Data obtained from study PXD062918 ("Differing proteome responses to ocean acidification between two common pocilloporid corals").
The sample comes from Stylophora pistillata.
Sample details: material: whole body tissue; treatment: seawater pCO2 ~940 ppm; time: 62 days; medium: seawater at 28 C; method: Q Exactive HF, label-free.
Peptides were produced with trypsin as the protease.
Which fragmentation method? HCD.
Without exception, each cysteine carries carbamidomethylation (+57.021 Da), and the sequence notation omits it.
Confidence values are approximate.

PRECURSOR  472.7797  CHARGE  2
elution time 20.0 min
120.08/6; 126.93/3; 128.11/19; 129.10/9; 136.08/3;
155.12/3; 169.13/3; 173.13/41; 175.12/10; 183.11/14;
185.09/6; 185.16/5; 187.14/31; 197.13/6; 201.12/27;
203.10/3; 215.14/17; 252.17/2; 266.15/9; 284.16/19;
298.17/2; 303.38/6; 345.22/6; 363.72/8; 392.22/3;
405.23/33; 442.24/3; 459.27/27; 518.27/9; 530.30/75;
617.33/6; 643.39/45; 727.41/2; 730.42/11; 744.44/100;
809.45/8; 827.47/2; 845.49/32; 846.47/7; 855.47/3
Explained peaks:
173.13 → a2
175.12 → y1
183.11 → b2-H2O
185.09 → internal TT-H2O
187.14 → internal TL-CO
197.13 → internal TL-H2O
201.12 → b2
203.10 → internal TT
215.14 → internal TL
284.16 → b3-H2O
345.22 → y3
363.72 → y7-H2O++
442.24 → y4-NH3
459.27 → y4
530.30 → y5
643.39 → y6
727.41 → y7-NH3
744.44 → y7
827.47 → y8-H2O
845.49 → y8
Interpretation: VTTLANGLR, 0.99
Modified residues: none | Molecular formula: C40H73N13O13 | Calculated monoisotopic mass: 943.5451 Da | Precursor mass error: -0.2 ppm | Bonds covered: 7 of 8 | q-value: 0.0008 | Neutral mass: 943.545 Da